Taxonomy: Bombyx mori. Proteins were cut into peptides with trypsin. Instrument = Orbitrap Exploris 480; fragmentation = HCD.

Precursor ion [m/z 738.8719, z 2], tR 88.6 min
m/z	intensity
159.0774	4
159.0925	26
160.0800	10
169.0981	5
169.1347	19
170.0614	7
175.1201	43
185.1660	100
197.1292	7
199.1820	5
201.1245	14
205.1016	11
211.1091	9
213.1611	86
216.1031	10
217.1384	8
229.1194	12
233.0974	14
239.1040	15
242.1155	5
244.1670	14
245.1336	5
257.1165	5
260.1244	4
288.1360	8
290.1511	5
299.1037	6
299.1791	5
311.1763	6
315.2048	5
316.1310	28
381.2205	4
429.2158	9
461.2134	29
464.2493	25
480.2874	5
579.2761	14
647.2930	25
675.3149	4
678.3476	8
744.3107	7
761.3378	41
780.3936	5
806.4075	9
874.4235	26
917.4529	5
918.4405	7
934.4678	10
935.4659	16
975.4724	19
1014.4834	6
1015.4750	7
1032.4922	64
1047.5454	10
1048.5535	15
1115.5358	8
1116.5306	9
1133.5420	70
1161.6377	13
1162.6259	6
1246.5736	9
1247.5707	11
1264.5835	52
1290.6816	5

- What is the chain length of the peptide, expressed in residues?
  Number of residues: 13.

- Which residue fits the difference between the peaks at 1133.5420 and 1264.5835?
  Here the gap is 131.0415, a match for methionine (M) with its residue mass of 131.0405.

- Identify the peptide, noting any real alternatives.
  VLMTGTLNWGNDR
Conf.: 99%

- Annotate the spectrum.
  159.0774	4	internal TG
159.0925	26	imm(W)
160.0800	10	n/a
169.0981	5	n/a
169.1347	19	n/a
170.0614	7	n/a
175.1201	43	y_1
185.1660	100	a_2
197.1292	7	n/a
199.1820	5	n/a
201.1245	14	n/a
205.1016	11	internal MT-CO
211.1091	9	n/a
213.1611	86	b_2
216.1031	10	n/a
217.1384	8	internal LM-CO
229.1194	12	n/a
233.0974	14	internal MT
239.1040	15	n/a
242.1155	5	internal TGT-H2O
244.1670	14	n/a
245.1336	5	internal LM
257.1165	5	n/a
260.1244	4	internal TGT
288.1360	8	n/a
290.1511	5	y_2
299.1037	6	n/a
299.1791	5	n/a
311.1763	6	n/a
315.2048	5	n/a
316.1310	28	n/a
381.2205	4	n/a
429.2158	9	n/a
461.2134	29	y_4
464.2493	25	n/a
480.2874	5	n/a
579.2761	14	n/a
647.2930	25	y_5
675.3149	4	n/a
678.3476	8	n/a
744.3107	7	y_6-NH3
761.3378	41	y_6
780.3936	5	n/a
806.4075	9	n/a
874.4235	26	y_7
917.4529	5	n/a
918.4405	7	n/a
934.4678	10	n/a
935.4659	16	n/a
975.4724	19	y_8
1014.4834	6	y_9-H2O
1015.4750	7	y_9-NH3
1032.4922	64	y_9
1047.5454	10	n/a
1048.5535	15	n/a
1115.5358	8	y_10-H2O
1116.5306	9	y_10-H2O 13C
1133.5420	70	y_10
1161.6377	13	n/a
1162.6259	6	n/a
1246.5736	9	y_11-H2O
1247.5707	11	y_11-H2O 13C
1264.5835	52	y_11
1290.6816	5	n/a

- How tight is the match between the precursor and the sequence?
  The calculated m/z is 738.8668, so the error is +6.9 ppm.

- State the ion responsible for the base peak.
  The signal at m/z 185.1660 corresponds to a_2, namely the first 2 residues (VL), charge 1+, minus CO.

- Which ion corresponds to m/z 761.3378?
  The peak at m/z 761.3378 comes from y_6, that is, the last 6 residues (NWGNDR), charge 1+.

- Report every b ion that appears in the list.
  b2.